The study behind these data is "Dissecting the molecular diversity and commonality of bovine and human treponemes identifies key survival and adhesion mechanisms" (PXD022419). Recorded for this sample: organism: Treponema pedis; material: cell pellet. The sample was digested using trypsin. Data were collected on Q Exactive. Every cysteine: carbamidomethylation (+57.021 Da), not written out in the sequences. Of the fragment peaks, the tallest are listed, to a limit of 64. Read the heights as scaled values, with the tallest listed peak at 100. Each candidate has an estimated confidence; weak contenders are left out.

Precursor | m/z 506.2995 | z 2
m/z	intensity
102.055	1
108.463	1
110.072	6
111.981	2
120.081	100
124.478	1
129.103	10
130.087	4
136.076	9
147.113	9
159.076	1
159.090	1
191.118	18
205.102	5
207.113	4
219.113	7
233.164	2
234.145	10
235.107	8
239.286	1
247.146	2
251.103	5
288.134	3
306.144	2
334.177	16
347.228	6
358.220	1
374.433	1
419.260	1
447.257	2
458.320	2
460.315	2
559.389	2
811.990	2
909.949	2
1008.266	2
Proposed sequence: FASFVLLSK (0.95)
Mods: none | Monoisotopic mass: 1010.5801 Da | Mass error: +4.3 ppm | Share of listed intensity explained: 81% | Stretches of unproven order: F1-A2
Fragment annotation:
147.113  y(1)
234.145  y(2)
347.228  y(3)
460.315  y(4)
559.389  y(5)
219.113  b(2)
306.144  b(3)
129.103  y(1)-H2O
130.087  y(1)-NH3
288.134  b(3)-H2O
191.118  a(2)
159.076  int(AS)
207.113  int(SF-CO)
235.107  int(SF)
247.146  int(FV)
334.177  int(SFV)
120.081  imm F